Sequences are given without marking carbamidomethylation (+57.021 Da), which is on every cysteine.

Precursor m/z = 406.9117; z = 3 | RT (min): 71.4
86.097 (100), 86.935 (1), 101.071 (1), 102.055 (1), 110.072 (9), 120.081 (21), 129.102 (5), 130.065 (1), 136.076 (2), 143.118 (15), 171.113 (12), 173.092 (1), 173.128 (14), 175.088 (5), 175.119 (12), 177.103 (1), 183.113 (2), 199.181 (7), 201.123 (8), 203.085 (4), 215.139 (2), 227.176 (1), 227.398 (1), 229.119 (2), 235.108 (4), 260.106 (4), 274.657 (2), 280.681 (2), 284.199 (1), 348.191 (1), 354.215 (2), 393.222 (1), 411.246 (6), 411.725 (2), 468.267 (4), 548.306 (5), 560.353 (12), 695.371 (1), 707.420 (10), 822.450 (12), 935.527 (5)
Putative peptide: LGLLDFGSIKR
Reliability: very high, 99%
PTMs: none
Bond coverage: 6 of 10
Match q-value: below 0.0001
Protein's organism: Myxococcus xanthus
Precursor neutral mass: 1217.713 Da
Residues whose order the peaks leave open: L1-G2, G7-K10
Labelled peaks: y1 = 175.119; y5 = 560.353; y5(2+) = 280.681; y6 = 707.420; y6(2+) = 354.215; y7 = 822.450; y7(2+) = 411.725; y8 = 935.527; y8(2+) = 468.267; b2 = 171.113; b3 = 284.199; a2 = 143.118; int. SI-28 = 173.128; int. SI-18 = 183.113; int. LL-28 = 199.181; int. SI = 201.123; int. LL = 227.176; int. LD = 229.119; imm L/I = 86.097; imm F = 120.081

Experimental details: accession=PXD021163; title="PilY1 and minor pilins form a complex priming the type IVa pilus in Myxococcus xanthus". The sample was taken from Myxococcus xanthus DK 1622. The study asks how PilY1 and four minor pilins contribute to type IVa pilus extension in Myxococcus xanthus. Label-free proteomics was used on whole-cell extracts of cells grown on CTT agar and on pull-downs of tagged PilY1.3 or PilW3 against tagged GFP controls, to find interaction partners within the pilus machine. Experimental condition: strain: DK1622 derivative. Digested with trypsin. Run on Q Exactive.